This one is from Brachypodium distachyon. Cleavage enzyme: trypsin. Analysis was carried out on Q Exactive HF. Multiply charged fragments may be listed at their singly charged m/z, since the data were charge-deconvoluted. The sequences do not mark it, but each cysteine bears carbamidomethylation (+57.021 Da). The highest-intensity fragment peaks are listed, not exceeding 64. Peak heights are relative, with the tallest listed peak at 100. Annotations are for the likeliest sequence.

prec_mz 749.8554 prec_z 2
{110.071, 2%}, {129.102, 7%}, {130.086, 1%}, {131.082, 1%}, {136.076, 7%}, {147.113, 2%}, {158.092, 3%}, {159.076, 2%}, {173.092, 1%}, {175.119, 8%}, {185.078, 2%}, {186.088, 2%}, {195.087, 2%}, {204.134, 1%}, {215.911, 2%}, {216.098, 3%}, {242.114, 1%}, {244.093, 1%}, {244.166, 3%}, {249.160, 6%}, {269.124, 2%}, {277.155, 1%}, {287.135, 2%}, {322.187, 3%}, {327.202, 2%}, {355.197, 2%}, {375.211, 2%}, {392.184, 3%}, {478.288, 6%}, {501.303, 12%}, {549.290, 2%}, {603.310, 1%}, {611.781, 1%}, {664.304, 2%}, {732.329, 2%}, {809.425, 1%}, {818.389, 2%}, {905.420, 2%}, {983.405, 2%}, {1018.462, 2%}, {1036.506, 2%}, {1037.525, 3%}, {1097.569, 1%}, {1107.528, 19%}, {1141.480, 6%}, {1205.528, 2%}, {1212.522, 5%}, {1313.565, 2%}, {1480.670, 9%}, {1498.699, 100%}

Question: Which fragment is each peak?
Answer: y1 +R 175.12, y2 +F 322.19, y3 +R 478.29, y9 1036.51, y10 +A 1107.53, y11^2 +D 611.78, b2 +YL 277.16, b3 +D 392.18, b6 +ANS 664.30, y1-NH3 158.09, y7-NH3 818.39, y8-NH3 905.42, y11-NH3 1205.53, a2 249.16, parent 1498.70, immonium Y 136.08

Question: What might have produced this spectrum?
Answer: YLDANSGNADRFR - 99%

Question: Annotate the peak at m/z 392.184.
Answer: That's b3 at m/z 392.184, in other words the first 3 residues (YLD), charge 1+.

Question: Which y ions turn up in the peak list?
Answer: y1, y2, y3, y9, y10 and y11.

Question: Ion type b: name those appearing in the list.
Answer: b2, b3 and b6.